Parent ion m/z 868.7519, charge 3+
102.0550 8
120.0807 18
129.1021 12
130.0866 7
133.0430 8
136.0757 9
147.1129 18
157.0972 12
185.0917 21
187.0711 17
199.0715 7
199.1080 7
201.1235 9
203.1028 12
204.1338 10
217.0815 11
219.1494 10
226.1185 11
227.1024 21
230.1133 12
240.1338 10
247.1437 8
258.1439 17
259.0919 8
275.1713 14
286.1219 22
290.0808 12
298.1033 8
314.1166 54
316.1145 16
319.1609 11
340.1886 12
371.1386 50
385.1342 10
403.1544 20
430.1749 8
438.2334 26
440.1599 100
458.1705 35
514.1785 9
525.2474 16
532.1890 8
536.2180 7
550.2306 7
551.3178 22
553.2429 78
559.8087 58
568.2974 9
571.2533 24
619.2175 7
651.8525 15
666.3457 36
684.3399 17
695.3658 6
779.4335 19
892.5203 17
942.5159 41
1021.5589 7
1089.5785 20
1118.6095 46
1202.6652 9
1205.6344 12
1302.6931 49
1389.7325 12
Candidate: C[+39.9949]AVGSILSEGEESPSPELIDLYQK (70%)
Observed mass: 2603.234 Da
Peak annotations:
102.0550 8 immonium E
120.0807 18 none
129.1021 12 y1-H2O+
130.0866 7 y1-NH3+
133.0430 8 none
136.0757 9 immonium Y
147.1129 18 y1+
157.0972 12 internal VG
185.0917 21 internal SP
187.0711 17 internal EG
199.0715 7 internal SE-H2O
199.1080 7 internal PE-CO
201.1235 9 internal SI
203.1028 12 none
204.1338 10 none
217.0815 11 internal SE
219.1494 10 none
226.1185 11 none
227.1024 21 internal PE
230.1133 12 none
240.1338 10 none
247.1437 8 none
258.1439 17 y2-NH3+
259.0919 8 internal EE
275.1713 14 y2+
286.1219 22 a3+
290.0808 12 none
298.1033 8 internal EGE-H2O
314.1166 54 b3+
316.1145 16 internal EGE
319.1609 11 none
340.1886 12 internal PEL
371.1386 50 b4+
385.1342 10 none
403.1544 20 none
430.1749 8 a5+
438.2334 26 y3+
440.1599 100 b5-H2O+
458.1705 35 b5+
514.1785 9 none
525.2474 16 none
532.1890 8 none
536.2180 7 none
550.2306 7 none
551.3178 22 y4+
553.2429 78 b6-H2O+
559.8087 58 y9++
568.2974 9 internal PELID
571.2533 24 b6+
619.2175 7 none
651.8525 15 y11++
666.3457 36 y5+
684.3399 17 b7+
695.3658 6 y12++
779.4335 19 y6+
892.5203 17 y7+
942.5159 41 none
1021.5589 7 y8+
1089.5785 20 none
1118.6095 46 y9+
1202.6652 9 none
1205.6344 12 y10+
1302.6931 49 y11+
1389.7325 12 y12+

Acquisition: The study's record names Homo sapiens and Mus musculus. Experimental condition: material: pancreatic islets. Enzyme: trypsin. Acquisition: HCD on Q Exactive.